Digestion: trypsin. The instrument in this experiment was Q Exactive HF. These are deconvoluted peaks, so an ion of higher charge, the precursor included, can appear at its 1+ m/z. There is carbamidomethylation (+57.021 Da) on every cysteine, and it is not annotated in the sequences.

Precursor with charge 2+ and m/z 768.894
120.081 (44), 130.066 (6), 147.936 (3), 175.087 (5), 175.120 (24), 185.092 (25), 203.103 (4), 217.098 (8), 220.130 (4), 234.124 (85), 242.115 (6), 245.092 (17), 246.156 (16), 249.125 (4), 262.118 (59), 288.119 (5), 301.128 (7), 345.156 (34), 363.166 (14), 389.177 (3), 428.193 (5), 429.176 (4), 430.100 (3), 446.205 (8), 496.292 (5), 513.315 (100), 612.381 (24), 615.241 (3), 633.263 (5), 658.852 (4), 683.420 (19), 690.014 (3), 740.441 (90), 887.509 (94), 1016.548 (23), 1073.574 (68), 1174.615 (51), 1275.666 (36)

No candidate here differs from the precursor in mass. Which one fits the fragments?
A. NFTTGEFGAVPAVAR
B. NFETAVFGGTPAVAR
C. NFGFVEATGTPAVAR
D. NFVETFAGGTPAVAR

Result: A, NFTTGEFGAVPAVAR. Matched b and y fragment ions: 13 for A, 5 for B, 5 for C and 5 for D.

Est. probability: 99%
Peak labels: 175.120 y1, 246.156 y2, 513.315 y5, 612.381 y6, 683.420 y7, 740.441 y8, 887.509 y9, 1016.548 y10, 1073.574 y11, 1174.615 y12, 1275.666 y13, 262.118 b2, 363.166 b3, 496.292 y5-17, 245.092 b2-17, 345.156 b3-18, 446.205 b4-18, 234.124 a2, 185.092 int(TT-18), 203.103 int(TT), 249.125 int(FT), 288.119 int(TGE), 120.081 imm. F